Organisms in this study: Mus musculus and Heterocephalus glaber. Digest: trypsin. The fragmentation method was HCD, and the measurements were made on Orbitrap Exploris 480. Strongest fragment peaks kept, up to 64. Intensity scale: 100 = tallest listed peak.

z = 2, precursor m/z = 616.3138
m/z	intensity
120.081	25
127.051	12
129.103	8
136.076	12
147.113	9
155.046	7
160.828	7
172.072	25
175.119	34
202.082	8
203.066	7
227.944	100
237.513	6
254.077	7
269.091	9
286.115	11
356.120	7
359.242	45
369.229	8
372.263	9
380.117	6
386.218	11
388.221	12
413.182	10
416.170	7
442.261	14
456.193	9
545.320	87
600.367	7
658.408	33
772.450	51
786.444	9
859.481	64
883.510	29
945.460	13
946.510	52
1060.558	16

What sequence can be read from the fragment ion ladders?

Since the precursor at m/z 616.3138 has charge 2+, its neutral mass is 1230.613 Da.

Start at 19.018 (water plus a proton) and follow the y series from the C-terminus:
y1 175.119: +156.101 = R
y3 359.242: +184.123 = perhaps A + L/I (order unknown)
y4 545.320: +186.078 = W
y5 658.408: +113.088 = L/I
y6 772.450: +114.042 = N
y7 859.481: +87.031 = S
y8 946.510: +87.029 = S
y9 1060.558: +114.048 = N
How far from the last y ion to MH+? 171.06 = perhaps G + N (order unknown)

b ions, from the N-terminus, starting at a proton (1.007):
b2 172.072: +171.065 = perhaps G + N (order unknown)
b3 286.115: +114.043 = N

Putting the steps together: (171.065 Da)NSSNLW(184.123 Da)R. This is not a full sequence. I and L are not distinguished.

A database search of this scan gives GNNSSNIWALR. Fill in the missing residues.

GN accounts for the 171.065 gap (calc. 171.064).
AL accounts for the 184.123 gap (calc. 184.121).
Peptide mass: 1230.611 Da (calculated).

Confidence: 0.99
Assigned peaks:
155.046: b2-NH3+
172.072: b2+
175.119: y1+
202.082: int NS
269.091: b3-NH3+
286.115: b3+
356.120: b4-NH3+
359.242: y3+
545.320: y4+
658.408: y5+
772.450: y6+
859.481: y7+
946.510: y8+
1060.558: y9+